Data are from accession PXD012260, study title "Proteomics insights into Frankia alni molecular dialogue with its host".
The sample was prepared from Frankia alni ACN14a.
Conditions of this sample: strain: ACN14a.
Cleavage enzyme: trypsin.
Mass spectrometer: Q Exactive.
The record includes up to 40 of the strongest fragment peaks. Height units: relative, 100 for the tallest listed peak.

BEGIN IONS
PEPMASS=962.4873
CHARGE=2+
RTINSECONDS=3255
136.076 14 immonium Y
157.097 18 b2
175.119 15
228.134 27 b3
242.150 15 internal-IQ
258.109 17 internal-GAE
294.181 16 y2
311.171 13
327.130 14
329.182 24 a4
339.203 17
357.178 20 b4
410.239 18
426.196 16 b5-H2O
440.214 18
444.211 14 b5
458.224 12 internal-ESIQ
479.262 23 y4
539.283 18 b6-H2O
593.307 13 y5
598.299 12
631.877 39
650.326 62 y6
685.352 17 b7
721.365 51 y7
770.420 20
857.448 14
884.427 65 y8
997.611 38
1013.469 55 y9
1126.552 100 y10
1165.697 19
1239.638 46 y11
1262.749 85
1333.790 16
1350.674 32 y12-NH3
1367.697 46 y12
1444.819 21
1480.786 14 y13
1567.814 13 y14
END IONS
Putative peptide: VGAESIQILEYAGNGQFK 90%
Monoisotopic mass: 1922.9738 Da
Bonds covered: 14 of 17
Order not fixed by the main ion series: V1-G2, G15-Q16, F17-K18